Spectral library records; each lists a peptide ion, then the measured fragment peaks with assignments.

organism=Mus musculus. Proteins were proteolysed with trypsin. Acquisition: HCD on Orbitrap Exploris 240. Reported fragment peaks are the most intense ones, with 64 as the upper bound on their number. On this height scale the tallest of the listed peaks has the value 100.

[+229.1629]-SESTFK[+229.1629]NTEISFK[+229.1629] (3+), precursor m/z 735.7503
110.071 6
120.081 6 F immonium
173.149 7
176.159 11
188.159 9
230.170 100 intact tag
331.217 11
358.228 11
359.212 19
376.275 48 y1
416.234 16
446.244 7 b2
471.312 6
505.317 22
517.281 7
519.280 10
523.344 8 y2
547.274 20
569.829 6 b6++
604.386 18
610.376 28 y3
627.349 6
634.324 6 b4
648.321 17
713.894 7
719.358 23
723.461 16 y4
726.903 16
729.746 6 precursor-H2O+++
730.079 14 precursor-NH3+++
741.894 18 b9++
748.418 8
751.454 15
798.436 7 b10++
822.492 12
838.434 6
841.954 8 b11++
852.505 7 y5
866.426 21
867.430 26
880.506 6 y11++
923.540 11
924.547 11
965.496 12
966.498 16
988.541 11
1000.563 6
1015.549 10
1024.059 43
1024.559 97
1055.581 6
1067.603 7 y7
1094.536 11
1095.536 14
1111.602 13
1240.641 6
1241.643 13
1296.664 6
1311.680 13
1312.680 45
1313.676 46
1315.686 54
1888.987 6
1889.991 8
Posterior probability: 99%

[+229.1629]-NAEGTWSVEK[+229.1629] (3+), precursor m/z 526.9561
110.071 7
113.071 2
132.081 5
136.076 2
159.092 87 W immonium
159.113 17 int SV-CO
170.060 3
175.119 2
187.087 8
187.108 4 int SV
201.123 3
225.102 2
230.170 26 intact tag
244.157 2 y2-H2O++
274.118 2 int WS
328.682 4
344.213 11 b1
351.685 2
375.273 3
376.276 51 y1
387.255 4 a2
411.701 2
413.706 2
415.250 14 b2
422.712 2
435.719 6
473.328 2
487.308 13 y2-H2O
491.302 3
504.315 3
505.318 100 y2
516.298 5 a3
517.281 4
544.293 27 b3
562.339 2
573.318 2 a4
583.303 2 b4-H2O
601.314 34 b4
604.387 36 y3
620.328 2
648.321 6
658.334 13
673.409 3 y4-H2O
674.367 24 a5
684.351 22 b5-H2O
690.410 3
691.419 43 y4
702.362 58 b5
716.396 3
759.384 3
761.408 2
771.383 2
818.419 3
828.405 27
846.416 7
860.446 8 a6
870.434 2 b6-H2O
877.497 4 y5
888.441 6 b6
893.538 3
895.562 2
947.479 2 a7
957.463 18 b7-H2O
975.474 6 b7
Posterior probability: 99%

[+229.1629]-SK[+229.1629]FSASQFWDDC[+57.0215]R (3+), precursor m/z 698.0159
110.071 50
112.087 7 R-NH3 immonium
120.081 21 F immonium
136.075 12
159.091 54 W immonium
175.119 15 y1
176.159 6
193.639 7
213.087 12
230.170 73 intact tag
311.697 6
335.149 45 y2
343.254 7
376.276 36
433.297 9
441.246 22
450.176 11 y3
454.783 7 b4++
477.239 100
505.317 14
512.757 10
532.308 10
533.820 7 b6++
547.346 12
583.851 8
597.848 17 b7++
618.797 21
619.299 23
619.361 39
624.295 7
633.355 23
645.361 13
645.862 13
671.382 7 b8++
671.884 7 b8++ iso1
676.992 7
732.445 20
749.846 10
776.409 18
776.910 24
791.465 7
819.382 8
833.921 7
834.422 11
877.428 7
879.950 9
882.444 10
882.950 22
917.969 11
918.463 15
927.428 8
935.942 8
936.445 24
953.470 38
967.954 9
968.455 14
969.462 14
1006.470 8
1014.983 10
1024.508 7
1027.539 7
1236.586 7
1237.589 7
1240.708 7
Posterior probability: 99%

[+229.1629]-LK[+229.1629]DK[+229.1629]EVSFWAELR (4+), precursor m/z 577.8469
120.081 39 F immonium
158.092 10 y1-NH3
159.091 35 W immonium
175.119 47 y1
230.170 68 intact tag
271.177 9 y2-NH3
288.203 84 y2
350.203 20
373.259 23
376.275 15
387.257 30
408.273 21 b3++
416.249 12
425.286 13
429.265 10
434.618 24 b5+++
467.641 11 b6+++
473.328 100
487.319 10
488.282 14 y4
496.651 23 b7+++
536.342 18
536.677 20
539.672 10
545.674 32 b8+++
559.841 23
573.346 9 precursor-H2O++++
573.838 75
586.411 15
598.369 22
607.700 23 b9+++
616.382 21
630.381 20
631.379 27 b10+++
651.422 11 b5++
658.920 22
674.361 9 y5
674.401 27
680.392 12
700.961 8 b6++
713.076 10
717.417 47
717.750 76
744.472 14 b7++
747.418 22 y10++
751.963 9
787.478 31
787.978 51
788.982 56
794.479 11
804.013 10
818.008 28 b8++
821.432 12 y6
908.460 17 y7
934.027 9
959.576 31
988.554 8
996.556 12
997.561 16
998.060 23
1000.568 18
1007.529 10 y8
1146.667 17
1259.754 11
Posterior probability: 99%